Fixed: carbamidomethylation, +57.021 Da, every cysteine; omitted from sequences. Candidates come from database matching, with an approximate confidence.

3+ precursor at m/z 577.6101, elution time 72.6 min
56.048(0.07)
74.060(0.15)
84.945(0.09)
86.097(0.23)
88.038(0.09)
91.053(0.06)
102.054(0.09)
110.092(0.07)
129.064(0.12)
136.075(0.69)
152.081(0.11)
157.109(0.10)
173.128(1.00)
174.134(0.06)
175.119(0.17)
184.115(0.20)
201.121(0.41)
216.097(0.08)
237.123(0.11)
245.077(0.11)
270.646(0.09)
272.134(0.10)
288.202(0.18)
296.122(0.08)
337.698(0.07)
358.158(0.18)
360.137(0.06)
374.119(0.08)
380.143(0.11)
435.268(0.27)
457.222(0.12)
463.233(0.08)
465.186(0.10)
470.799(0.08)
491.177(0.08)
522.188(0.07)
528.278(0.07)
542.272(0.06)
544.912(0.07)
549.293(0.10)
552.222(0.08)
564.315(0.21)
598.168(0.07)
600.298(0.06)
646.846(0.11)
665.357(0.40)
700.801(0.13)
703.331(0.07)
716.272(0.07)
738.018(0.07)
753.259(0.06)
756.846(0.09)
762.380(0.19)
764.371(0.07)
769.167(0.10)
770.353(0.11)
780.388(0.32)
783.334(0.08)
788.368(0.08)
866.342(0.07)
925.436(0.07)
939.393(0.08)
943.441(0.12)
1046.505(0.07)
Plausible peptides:
1) TVLDEETYDTEFLR: 0.99
Mass error: +2.2 ppm
Matched intensity: 64%
Bonds covered: 8 of 13
Annotation: 74.060 a1; 86.097 immonium L/I; 88.038 immonium D; 102.054 immonium E; 136.075 immonium Y; 157.109 y1-H2O; 173.128 a2; 175.119 y1; 201.121 b2; 245.077 internal DE; 288.202 y2; 358.158 internal LDE; 360.137 internal EET; 374.119 internal DEE; 380.143 internal TYD; 435.268 y3; 564.315 y4; 665.357 y5; 700.801 y11-NH3++; 756.846 y12-H2O++; 762.380 y6-H2O; 770.353 b7-H2O; 780.388 y6; 788.368 b7; 925.436 y7-H2O; 943.441 y7

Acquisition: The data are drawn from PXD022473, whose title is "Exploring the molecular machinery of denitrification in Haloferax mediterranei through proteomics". Sample source (organism): Haloferax mediterranei ATCC 33500. Recorded for this sample: strain: R-4 (ATCC 33500); material: membrane fraction (detergent micelles); genotype: wild type; treatment: anaerobic with 50 mM nitrate (denitrifying); time: 6 days anaerobic incubation; medium: 20% salt water with 0.5% yeast extract; extract: Triton X-100 solubilised membrane proteins; method: reversed-phase peptide LC, positive ESI QTOF, Auto MS/MS. Proteolysis: trypsin. Fragmentation technique: CID.